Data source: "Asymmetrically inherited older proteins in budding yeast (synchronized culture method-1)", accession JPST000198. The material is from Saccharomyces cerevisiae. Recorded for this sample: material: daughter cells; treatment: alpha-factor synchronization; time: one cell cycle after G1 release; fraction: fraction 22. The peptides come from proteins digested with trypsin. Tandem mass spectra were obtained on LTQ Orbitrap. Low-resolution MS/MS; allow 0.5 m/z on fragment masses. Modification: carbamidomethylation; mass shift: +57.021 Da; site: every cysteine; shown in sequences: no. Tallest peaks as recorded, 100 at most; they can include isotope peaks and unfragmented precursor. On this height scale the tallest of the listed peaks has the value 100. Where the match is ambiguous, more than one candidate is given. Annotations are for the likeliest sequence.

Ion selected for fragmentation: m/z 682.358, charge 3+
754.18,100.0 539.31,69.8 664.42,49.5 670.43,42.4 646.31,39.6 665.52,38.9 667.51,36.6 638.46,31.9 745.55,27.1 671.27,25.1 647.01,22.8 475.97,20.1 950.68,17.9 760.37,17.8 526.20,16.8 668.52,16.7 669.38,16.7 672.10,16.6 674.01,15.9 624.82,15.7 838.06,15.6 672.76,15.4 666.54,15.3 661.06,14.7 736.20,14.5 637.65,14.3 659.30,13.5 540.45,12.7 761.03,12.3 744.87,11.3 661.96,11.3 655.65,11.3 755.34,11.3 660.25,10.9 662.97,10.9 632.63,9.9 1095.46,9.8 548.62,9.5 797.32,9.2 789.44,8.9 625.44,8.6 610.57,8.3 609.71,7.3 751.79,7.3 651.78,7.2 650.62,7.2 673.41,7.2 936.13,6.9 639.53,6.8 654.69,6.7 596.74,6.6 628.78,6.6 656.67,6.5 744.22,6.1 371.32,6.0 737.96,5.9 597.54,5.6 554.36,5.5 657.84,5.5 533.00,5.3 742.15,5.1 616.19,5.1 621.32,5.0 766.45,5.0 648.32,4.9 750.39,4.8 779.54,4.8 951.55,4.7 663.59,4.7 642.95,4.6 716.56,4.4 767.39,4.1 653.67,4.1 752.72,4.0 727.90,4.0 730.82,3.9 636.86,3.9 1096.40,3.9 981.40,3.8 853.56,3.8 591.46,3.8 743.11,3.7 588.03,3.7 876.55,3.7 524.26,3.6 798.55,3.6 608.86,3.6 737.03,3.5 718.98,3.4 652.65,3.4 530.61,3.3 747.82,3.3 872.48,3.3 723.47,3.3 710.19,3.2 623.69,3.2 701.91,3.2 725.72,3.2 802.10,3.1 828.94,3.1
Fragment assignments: y3 = 371.32, y5 = 539.31, y6 = 667.51, y8 = 853.56, y9 = 950.68, y9^2 = 475.97, y12^2 = 624.82, y15^2 = 760.37, b4 = 526.20, b7 = 797.32, b9 = 981.40, b10 = 1095.46, b10^2 = 548.62, b12^2 = 646.31, b16^2 = 838.06, b14-H2O^2 = 744.87, b14^2 or y7 = 754.18, y5+i = 540.45, y9+i = 951.55, b10+i = 1096.40
Possible identities:
1. FHQIPSSPSNPVSQPAPVR - 99%
Explained intensity: 36% | Bond coverage: 9 of 18 | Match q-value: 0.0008 | Measured neutral mass: 2044.052 Da